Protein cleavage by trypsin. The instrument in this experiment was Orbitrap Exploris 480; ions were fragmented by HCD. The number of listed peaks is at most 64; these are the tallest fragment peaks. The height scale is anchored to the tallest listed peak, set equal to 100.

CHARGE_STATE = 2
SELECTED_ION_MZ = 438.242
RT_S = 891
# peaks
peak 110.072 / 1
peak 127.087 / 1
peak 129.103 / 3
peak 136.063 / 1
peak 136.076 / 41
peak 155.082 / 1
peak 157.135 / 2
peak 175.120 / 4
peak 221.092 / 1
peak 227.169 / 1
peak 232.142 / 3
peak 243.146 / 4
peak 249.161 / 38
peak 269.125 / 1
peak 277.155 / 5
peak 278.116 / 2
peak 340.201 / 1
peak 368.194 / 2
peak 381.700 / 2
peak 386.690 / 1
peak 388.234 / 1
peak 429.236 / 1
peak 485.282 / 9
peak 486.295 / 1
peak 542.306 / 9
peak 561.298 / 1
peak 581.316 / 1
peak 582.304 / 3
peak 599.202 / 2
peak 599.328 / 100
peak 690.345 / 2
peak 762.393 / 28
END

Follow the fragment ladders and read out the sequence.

Precursor m/z 438.242, charge 2+, neutral mass 874.469 Da.

y series (read from the C-terminus; start 19.018, water plus a proton):
y1 175.120: +156.102 = R
y2 232.142: +57.022 = G
y(n) 388.234: +156.092 = a gap that may be R, or G + V (this step gives no order)
y(n) 485.282: +97.048 = P
y(n) 542.306: +57.024 = G
y(n) 599.328: +57.022 = G
y(n) 762.393: +163.065 = Y
MH+ minus the last y ion: 113.08 = L/I

Partial sequence: LYGGP<156.092>GR. Any L could be I.

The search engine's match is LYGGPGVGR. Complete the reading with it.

156.092 Da is GV, whose residues add up to 156.090.
Its calculated mass is 874.466 Da, and the precursor gives 874.469.

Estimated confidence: 99%
What each peak is:
- 127.087: GP-CO internal
- 136.076: Imm-Y
- 155.082: GP internal
- 175.120: y1
- 221.092: YG internal
- 232.142: y2
- 243.146: y5++
- 249.161: a2
- 269.125: GGPG internal
- 277.155: b2
- 278.116: YGG internal
- 381.700: y8++
- 388.234: y4
- 429.236: precursor-H2O++
- 485.282: y5
- 542.306: y6
- 582.304: y7-NH3
- 599.328: y7
- 762.393: y8